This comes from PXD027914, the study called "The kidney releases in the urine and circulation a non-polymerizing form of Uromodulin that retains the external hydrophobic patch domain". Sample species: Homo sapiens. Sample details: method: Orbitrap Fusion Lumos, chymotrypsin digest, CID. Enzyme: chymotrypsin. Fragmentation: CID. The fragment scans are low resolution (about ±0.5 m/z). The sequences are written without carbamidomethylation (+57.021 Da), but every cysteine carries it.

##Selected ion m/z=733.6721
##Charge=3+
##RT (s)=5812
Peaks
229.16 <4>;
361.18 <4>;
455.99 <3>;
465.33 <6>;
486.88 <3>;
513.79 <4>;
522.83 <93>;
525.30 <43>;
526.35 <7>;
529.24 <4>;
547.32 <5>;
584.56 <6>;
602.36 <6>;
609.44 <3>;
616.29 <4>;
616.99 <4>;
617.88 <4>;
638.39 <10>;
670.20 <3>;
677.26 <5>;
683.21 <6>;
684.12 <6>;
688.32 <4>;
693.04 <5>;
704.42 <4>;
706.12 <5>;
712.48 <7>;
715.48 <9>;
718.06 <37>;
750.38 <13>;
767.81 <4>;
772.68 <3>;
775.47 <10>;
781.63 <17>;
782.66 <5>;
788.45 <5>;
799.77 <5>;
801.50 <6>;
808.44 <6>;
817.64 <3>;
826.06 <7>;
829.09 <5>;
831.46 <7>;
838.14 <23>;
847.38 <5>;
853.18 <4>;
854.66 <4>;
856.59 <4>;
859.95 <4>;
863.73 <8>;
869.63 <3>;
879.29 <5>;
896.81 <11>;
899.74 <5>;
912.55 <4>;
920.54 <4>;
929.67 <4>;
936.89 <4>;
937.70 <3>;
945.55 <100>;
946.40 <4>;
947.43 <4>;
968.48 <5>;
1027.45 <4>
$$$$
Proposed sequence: VCTPASCGLGEVCGLLPSGQH 0.90
Modified residues: only the fixed ones | Share of listed intensity explained: 21% | Bond coverage: 7 of 20 | Neutral mass: 2197.994 Da
Peaks accounted for: 361.18 is b3; 525.30 is y5; 526.35 is y5 13C; 529.24 is b5; 638.39 is y6; 712.48 is y14++; 781.63 is b15++; 808.44 is y8; 838.14 is b16++; 968.48 is y9